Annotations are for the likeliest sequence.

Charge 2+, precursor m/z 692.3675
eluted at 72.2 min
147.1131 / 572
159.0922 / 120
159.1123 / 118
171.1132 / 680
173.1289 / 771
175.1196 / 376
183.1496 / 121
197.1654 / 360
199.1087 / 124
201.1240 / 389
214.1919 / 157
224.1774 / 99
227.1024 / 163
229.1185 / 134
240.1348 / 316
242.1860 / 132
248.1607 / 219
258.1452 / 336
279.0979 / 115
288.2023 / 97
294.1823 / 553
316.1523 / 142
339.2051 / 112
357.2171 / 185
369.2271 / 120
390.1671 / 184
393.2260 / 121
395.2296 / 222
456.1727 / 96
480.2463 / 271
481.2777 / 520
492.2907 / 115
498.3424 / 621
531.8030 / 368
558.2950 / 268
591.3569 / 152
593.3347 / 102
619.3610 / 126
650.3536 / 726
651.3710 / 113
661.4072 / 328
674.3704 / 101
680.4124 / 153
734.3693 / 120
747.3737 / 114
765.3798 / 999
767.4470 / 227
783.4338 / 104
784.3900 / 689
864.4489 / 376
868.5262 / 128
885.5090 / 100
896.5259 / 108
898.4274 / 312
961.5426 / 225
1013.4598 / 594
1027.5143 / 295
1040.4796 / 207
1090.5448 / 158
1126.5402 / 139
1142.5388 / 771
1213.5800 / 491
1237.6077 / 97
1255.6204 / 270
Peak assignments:
y1: 147.11
a2: 214.19
b2-H2O: 224.18
b2: 242.19
y2: 294.18
b3-H2O: 339.21
b3: 357.22
y4: 480.25
y5: 593.33
y6: 650.35
b6: 734.37
y7-H2O: 747.37
y7: 765.38
y8: 864.45
y9: 1027.51
b10: 1090.54
y10: 1142.54
b11: 1237.61
y11: 1255.62
Proposed peptides:
* KIDYVN[Deamidated]GLGEFK	good, 90%
Monoisotopic mass: 1382.7082 Da
Matched intensity: 35%
Bond coverage: 10 of 11
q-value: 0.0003
Observed mass: 1382.720 Da
Order taken from the database: G9-E10

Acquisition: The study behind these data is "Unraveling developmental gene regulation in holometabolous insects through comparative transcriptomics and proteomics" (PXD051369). The sample was sourced from Bombyx mori. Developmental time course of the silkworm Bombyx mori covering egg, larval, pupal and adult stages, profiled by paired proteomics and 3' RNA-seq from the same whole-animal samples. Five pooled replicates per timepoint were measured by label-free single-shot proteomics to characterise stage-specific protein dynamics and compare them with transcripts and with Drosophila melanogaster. Conditions of this sample: material: whole animal; time: pupa, day 3 post-pupation; stage: pupa. Proteolysis was carried out with trypsin. MS/MS on Orbitrap Exploris 480, fragmentation by HCD.